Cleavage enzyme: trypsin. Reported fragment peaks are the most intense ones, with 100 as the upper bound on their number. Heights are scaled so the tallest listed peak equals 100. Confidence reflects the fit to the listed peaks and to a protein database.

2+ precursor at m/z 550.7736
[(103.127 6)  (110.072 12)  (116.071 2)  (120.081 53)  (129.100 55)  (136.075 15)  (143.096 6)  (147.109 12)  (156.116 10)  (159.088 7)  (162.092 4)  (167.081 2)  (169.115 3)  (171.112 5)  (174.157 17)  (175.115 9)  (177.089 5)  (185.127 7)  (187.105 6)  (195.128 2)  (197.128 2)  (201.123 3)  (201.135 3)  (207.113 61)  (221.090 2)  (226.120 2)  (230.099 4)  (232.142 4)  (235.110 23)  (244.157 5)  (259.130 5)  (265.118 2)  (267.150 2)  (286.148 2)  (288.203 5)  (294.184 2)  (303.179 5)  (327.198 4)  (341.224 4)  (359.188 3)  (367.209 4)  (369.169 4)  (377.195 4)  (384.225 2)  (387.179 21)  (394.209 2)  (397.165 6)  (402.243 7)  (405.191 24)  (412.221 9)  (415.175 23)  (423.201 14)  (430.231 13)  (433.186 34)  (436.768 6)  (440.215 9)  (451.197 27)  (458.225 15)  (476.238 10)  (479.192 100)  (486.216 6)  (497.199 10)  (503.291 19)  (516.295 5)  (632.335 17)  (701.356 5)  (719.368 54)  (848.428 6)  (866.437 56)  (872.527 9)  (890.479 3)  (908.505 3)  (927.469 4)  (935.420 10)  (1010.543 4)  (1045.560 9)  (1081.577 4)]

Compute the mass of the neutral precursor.
First m/z − 1.00728, then × 2: 1099.533 Da.

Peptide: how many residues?
The peptide is 10 residues long.

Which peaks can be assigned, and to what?
120.081 imm(F), 207.113 a2, 232.142 y2, 235.110 b2, 286.148 y3-NH3, 303.179 y3, 402.243 y4, 451.197 b4-H2O, 503.291 y5, 632.335 y6, 701.356 y7-H2O, 719.368 y7, 848.428 y8-H2O, 866.437 y8

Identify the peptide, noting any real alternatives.
SFFSETVAGR [99%]

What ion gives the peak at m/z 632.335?
m/z 632.335 is y6: the last 6 residues (ETVAGR), charge 1+.

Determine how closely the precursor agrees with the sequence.
Computed m/z 550.7722, giving +2.6 ppm error.

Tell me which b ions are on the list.
b2.

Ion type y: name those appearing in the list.
y2, y3, y4, y5, y6, y7 and y8.